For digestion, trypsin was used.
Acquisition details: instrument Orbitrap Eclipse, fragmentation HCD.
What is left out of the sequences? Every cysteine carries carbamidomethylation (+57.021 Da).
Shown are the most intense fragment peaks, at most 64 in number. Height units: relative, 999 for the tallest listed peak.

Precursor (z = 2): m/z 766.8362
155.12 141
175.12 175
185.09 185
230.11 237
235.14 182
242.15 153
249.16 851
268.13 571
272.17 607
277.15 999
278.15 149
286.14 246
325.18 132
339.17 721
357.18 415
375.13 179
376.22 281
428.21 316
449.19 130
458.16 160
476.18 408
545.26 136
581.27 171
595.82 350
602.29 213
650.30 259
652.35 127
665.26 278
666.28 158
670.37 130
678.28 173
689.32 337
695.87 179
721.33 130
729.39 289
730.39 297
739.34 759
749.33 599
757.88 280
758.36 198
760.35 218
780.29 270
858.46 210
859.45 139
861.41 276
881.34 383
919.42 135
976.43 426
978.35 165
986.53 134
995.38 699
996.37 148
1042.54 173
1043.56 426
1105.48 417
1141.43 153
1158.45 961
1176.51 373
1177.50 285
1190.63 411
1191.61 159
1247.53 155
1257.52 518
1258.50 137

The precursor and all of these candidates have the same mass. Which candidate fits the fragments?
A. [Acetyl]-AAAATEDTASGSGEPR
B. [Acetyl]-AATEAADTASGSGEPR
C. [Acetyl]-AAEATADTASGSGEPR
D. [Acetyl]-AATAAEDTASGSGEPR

[Acetyl]-AATAAEDTASGSGEPR, choice D. Counting the matched b and y ions gives 11 for A, 11 for B, 9 for C and 15 for D.

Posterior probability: 90%
Peaks accounted for: y1 = 175.12; b2 = 185.09; b3-H2O = 268.13; y2 = 272.17; b3 = 286.14; b4-H2O = 339.17; b4 = 357.18; b5 = 428.21; y5 = 545.26; y6 = 602.29; y7 = 689.32; y8 = 760.35; y9 = 861.41; y10 = 976.43; y11 = 1105.48; y12 = 1176.51; y13 = 1247.53